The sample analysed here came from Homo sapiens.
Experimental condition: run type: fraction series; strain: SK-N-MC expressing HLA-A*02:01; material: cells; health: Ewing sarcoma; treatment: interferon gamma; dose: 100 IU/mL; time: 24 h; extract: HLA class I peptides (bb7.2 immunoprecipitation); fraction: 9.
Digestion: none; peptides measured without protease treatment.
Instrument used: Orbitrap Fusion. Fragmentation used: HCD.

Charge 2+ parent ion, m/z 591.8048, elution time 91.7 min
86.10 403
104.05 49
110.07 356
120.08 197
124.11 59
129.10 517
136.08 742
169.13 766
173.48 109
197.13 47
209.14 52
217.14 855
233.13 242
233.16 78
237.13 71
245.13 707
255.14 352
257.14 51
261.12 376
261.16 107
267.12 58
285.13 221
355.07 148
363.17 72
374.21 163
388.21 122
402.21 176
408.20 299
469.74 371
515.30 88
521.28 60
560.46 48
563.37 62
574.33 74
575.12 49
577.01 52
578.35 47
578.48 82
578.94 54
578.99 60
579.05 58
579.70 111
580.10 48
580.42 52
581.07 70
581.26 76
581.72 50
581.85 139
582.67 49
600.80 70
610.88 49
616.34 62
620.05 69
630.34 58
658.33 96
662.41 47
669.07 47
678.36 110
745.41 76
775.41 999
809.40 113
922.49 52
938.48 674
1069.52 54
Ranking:
* LMYPYIFHV (confidence 99%)
Calculated monoisotopic mass: 1181.5943 Da; Matched intensity: 69%; Backbone bonds with an ion: 7 of 8; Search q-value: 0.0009; Residues the ladder does not order: H8-V9
Interpreted peaks: {"imm(L/I)": 86.10, "imm(M)": 104.05, "imm(H)": 110.07, "imm(F)": 120.08, "imm(Y)": 136.08, "a2": 217.14, "int. YP-CO": 233.13, "int. IF-CO": 233.16, "y2-H2O": 237.13, "b2": 245.13, "y2": 255.14, "int. FH-CO": 257.14, "int. YP": 261.12, "int. IF": 261.16, "int. FH": 285.13, "int. PYI": 374.21, "y6^2+": 388.21, "y3": 402.21, "b3": 408.20, "y7^2+": 469.74, "y4": 515.30, "int. PYIF": 521.28, "int. PYIFH": 658.33, "y5": 678.36, "y6": 775.41, "y7": 938.48, "y8": 1069.52}